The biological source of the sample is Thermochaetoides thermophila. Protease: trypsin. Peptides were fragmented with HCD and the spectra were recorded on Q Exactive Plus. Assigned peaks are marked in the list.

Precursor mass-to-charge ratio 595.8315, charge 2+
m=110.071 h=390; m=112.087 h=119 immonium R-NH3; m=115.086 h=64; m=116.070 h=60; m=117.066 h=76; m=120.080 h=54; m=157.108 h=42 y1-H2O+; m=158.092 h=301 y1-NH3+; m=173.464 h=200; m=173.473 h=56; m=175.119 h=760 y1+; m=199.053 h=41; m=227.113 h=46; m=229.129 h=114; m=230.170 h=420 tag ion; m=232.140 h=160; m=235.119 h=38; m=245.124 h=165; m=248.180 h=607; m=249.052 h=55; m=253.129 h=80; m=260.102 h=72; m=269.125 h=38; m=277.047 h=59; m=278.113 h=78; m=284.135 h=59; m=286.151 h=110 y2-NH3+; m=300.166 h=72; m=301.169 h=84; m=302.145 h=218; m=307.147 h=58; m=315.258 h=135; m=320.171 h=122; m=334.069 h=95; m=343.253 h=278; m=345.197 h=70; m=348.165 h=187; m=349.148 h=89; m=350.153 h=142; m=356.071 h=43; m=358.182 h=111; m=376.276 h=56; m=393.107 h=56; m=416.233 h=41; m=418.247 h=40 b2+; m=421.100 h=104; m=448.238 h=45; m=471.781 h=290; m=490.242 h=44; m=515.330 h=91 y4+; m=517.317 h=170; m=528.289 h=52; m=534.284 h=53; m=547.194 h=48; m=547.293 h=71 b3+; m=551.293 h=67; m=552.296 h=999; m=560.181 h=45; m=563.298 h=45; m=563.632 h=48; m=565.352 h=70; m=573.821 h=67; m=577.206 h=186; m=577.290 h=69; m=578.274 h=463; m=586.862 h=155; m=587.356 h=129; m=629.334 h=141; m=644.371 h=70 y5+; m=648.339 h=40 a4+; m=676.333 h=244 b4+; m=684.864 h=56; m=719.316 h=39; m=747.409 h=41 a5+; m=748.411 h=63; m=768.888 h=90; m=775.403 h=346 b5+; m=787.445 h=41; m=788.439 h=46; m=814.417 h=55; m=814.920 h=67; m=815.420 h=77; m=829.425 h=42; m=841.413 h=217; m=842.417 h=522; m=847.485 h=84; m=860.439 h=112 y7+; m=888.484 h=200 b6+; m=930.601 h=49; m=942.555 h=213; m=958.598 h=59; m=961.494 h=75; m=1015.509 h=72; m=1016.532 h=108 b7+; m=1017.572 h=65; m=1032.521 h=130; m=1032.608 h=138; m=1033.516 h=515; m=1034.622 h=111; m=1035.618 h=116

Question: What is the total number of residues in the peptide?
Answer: Peptide length = 8 residues.

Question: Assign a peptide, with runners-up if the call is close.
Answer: [TMT6plex]-TSEEVIQR [very strong]

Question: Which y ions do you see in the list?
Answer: y1, y4, y5 and y7.

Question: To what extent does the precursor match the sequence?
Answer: Computed m/z 595.8326, giving -1.8 ppm error.

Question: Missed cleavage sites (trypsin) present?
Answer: It has none.